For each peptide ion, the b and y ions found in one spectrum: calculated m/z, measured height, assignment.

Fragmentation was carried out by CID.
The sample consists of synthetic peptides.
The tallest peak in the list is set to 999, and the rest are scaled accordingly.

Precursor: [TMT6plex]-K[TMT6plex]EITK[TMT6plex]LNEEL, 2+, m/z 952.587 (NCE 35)
587.428 140 b1+
644.434 250 b5++
700.976 240 b6++
716.471 190 b2+
757.997 629 b7++
822.519 999 b8++
829.555 110 b3+
887.040 819 b9++
930.602 180 b4+
974.572 90 y6+
1075.620 130 y7+
1188.704 130 y8+
1287.860 20 b5+
1317.746 140 y9+
1400.944 20 b6+

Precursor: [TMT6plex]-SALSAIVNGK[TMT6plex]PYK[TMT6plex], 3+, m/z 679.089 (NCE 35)
317.202 61 b1+
318.700 10 y3++
376.276 172 y1+
388.239 101 b2+
497.328 40 y4++
501.323 101 b3+
525.839 121 y5++
539.339 81 y2+
582.861 151 y6++
588.355 101 b4+
632.395 151 y7++
636.392 838 y3+
659.393 272 b5+
688.937 61 y8++
700.437 999 b10++
724.456 303 y9++
767.971 232 y10++
772.477 605 b6+
824.514 101 y11++
830.495 71 b12++
860.032 192 y12++
871.545 151 b7+
985.588 50 b8+
1042.609 30 b9+
1050.671 40 y5+
1164.714 40 y6+
1263.782 30 y7+
1376.867 20 y8+
1399.867 20 b10+

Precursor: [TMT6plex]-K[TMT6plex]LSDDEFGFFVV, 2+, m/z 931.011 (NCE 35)
573.824 30 b6++
587.428 20 b1+
647.358 50 b7++
675.869 140 b8++
700.512 40 b2+
715.381 30 y6+
749.403 519 b9++
787.544 20 b3+
822.937 999 b10++
844.424 10 y7+
872.472 839 b11++
902.571 110 b4+
1017.598 60 b5+
1146.641 30 b6+
1293.709 20 b7+
1350.731 20 b8+
1497.799 20 b9+

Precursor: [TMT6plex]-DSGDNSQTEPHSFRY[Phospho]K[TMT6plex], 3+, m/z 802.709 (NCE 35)
345.197 180 b1+
376.276 90 y1+
432.229 50 b2+
461.741 80 y4++
489.251 30 b3+
505.257 310 y5++
573.787 709 y6++
604.278 899 b4+
619.305 50 y2+
622.313 999 y7++
686.834 70 y8++
699.310 60 b11++
718.320 180 b5+
737.358 190 y9++
742.826 70 b12++
775.406 70 y3+
805.353 30 b6+
816.360 20 b13++
844.903 170 y11++
894.411 220 b14++
901.925 809 y12++
922.475 50 y4+
933.411 150 b7+
959.438 30 y13++
987.949 100 y14++
1009.507 90 y5+
1015.926 40 b15++
1031.465 350 y15++
1034.459 100 b8+
1146.566 270 y6+
1163.501 859 b9+
1243.619 100 y7+
1260.554 20 b10+
1397.613 40 b11+

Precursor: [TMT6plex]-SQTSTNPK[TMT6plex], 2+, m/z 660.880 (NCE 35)
317.202 160 b1+
376.276 150 y1+
445.261 160 b2+
473.328 999 y2+
546.308 220 b3+
587.371 160 y3+
633.341 210 b4+
688.419 140 y4+
734.388 220 b5+
775.451 260 y5+
848.431 589 b6+
876.499 350 y6+
945.484 40 b7+
1004.557 150 y7+

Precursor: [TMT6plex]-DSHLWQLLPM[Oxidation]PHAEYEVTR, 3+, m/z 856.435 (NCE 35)
341.690 42 b4++
345.197 64 b1+
375.235 42 y3+
432.229 42 b2+
434.214 64 y7++
434.729 170 b5++
498.759 999 b6++
502.743 64 y8++
504.278 42 y4+
551.270 149 y9++
555.301 978 b7++
569.288 191 b3+
611.843 510 b8++
624.788 64 y10++
660.369 106 b9++
667.341 149 y5+
673.314 893 y11++
682.372 361 b4+
729.856 106 y12++
733.887 128 b10++
782.413 42 b11++
786.398 85 y13++
796.384 128 y6+
867.421 234 y7+
868.451 213 b5+
886.461 42 b13++
943.467 64 y15++
950.982 85 b14++
996.510 128 b6+
1000.009 85 y16++
1004.480 106 y8+
1032.514 42 b15++
1068.538 42 y17++
1097.035 106 b16++
1101.532 617 y9+
1109.594 191 b7+
1112.054 64 y18++
1146.570 42 b17++
1197.094 64 b18++
1222.678 617 b8+
1248.568 42 y10+
1345.620 808 y11+
1458.705 64 y12+
1466.766 42 b10+

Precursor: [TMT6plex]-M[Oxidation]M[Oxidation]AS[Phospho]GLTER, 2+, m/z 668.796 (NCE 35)
304.162 80 y2+
371.660 10 y6++
377.206 110 b1+
405.209 370 y3+
407.179 20 y7++
480.696 50 y8++
518.293 50 y4+
524.241 60 b2+
575.315 999 y5+
595.278 190 b3+
742.313 70 y6+
762.276 20 b4+
813.350 30 y7+
932.382 180 b6+
960.386 50 y8+
1033.430 10 b7+
1162.472 100 b8+

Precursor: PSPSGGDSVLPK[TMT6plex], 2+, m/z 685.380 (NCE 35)
369.177 10 b4+
376.276 90 y1+
426.198 10 b5+
472.784 30 y7++
473.328 769 y2+
483.220 20 b6+
501.295 30 y8++
586.413 360 y3+
593.337 999 y10++
598.247 190 b7+
636.854 60 y11++
772.513 220 y5+
784.347 70 b9+
887.540 40 y6+
897.431 140 b10+
944.561 40 y7+
994.484 10 b11+
1001.583 40 y8+
1088.615 20 y9+
1185.668 20 y10+

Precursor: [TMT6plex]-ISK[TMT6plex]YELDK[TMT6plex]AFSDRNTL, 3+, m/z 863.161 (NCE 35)
343.254 40 b1+
394.276 10 b3++
430.286 10 b2+
475.807 20 b4++
503.294 380 y4+
540.329 90 b5++
596.871 20 b6++
618.321 150 y5+
640.862 609 y9++
654.384 390 b7++
698.375 60 y10++
705.353 70 y6+
754.917 240 y11++
787.544 60 b3+
819.438 250 y12++
833.013 140 b8++
852.421 60 y7+
868.532 50 b9++
900.970 30 y13++
923.458 100 y8+
942.066 90 b10++
950.608 50 b4+
985.582 50 b11++
1043.095 999 b12++
1079.650 170 b5+
1121.146 20 b13++
1123.115 130 y15++
1178.167 20 b14++
1192.734 40 b6+
1280.716 190 y9+
1307.761 519 b7+
1395.743 20 y10+
1508.827 30 y11+

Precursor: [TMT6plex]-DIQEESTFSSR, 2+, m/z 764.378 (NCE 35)
262.151 70 y2+
299.153 10 y5++
345.197 969 b1+
349.183 80 y3+
458.281 470 b2+
496.251 90 y4+
586.340 480 b3+
592.283 10 y10++
597.299 120 y5+
684.331 899 y6+
715.382 999 b4+
813.374 619 y7+
844.425 819 b5+
931.457 290 b6+
942.416 380 y8+
1032.505 270 b7+
1070.475 460 y9+
1179.573 240 b8+
1183.559 779 y10+
1266.605 100 b9+
1353.637 240 b10+

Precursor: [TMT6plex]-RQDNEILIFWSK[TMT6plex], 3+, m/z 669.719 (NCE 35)
315.182 155 b3++
325.197 31 y3++
376.276 206 y1+
386.271 10 b1+
398.731 21 y4++
436.725 175 b5++
463.308 484 y2+
493.267 258 b6++
511.815 21 y6++
549.809 927 b7++
568.357 21 y7++
606.351 999 b8++
629.357 72 b3+
632.879 51 y8++
649.387 700 y3+
679.885 566 b9++
743.400 10 b4+
772.925 196 b10++
796.456 474 y4+
816.441 185 b11++
872.442 31 b5+
909.540 144 y5+
985.526 21 b6+
1022.624 72 y6+
1098.610 82 b7+
1135.708 21 y7+
1211.695 82 b8+
1358.763 21 b9+
1378.793 41 y9+